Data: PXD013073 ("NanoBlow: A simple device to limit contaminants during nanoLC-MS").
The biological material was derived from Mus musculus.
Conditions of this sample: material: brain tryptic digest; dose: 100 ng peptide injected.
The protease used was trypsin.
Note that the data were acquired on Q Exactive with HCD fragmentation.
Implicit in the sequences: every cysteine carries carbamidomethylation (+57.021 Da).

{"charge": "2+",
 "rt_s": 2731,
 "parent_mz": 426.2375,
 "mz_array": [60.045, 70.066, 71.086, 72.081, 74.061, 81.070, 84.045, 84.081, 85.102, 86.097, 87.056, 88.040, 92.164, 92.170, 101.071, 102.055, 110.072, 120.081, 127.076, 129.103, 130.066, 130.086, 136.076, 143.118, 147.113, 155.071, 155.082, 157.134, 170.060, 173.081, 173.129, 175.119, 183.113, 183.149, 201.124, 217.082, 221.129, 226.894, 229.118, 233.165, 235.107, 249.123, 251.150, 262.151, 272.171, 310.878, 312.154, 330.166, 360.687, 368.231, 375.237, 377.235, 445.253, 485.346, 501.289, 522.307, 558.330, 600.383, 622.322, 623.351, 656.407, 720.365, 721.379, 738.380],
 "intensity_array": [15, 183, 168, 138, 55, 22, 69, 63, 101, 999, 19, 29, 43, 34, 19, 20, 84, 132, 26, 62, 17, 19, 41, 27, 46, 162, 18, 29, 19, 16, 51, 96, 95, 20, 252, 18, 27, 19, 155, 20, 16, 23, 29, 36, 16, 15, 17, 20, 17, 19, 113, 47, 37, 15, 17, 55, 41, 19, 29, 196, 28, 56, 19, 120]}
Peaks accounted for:
y1 +R: 175.119
y2 +S: 262.151
y3 +L: 375.237
y4 +F: 522.307
y5 +T: 623.351
y6 +D: 738.380
b2 +LD: 229.118
b3 +T: 330.166
y6-H2O: 720.365
y6-H2O++: 360.687
b3-H2O: 312.154
a2: 201.124
internal DT: 217.082
internal TF-CO: 221.129
internal TF: 249.123
imm. S: 60.045
imm. T: 74.061
imm. L/I: 86.097
imm. D: 88.040
imm. F: 120.081
Peptide call: LDTFLSR
How sure: very high, 99%
Modifications: none
Formula: C38H62N10O12
Monoisotopic mass: 850.4549 Da
Precursor mass error: +6.5 ppm
Intensity explained: 55%
Cleavages seen: 6 of 6
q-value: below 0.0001
Order not shown by the fragments: none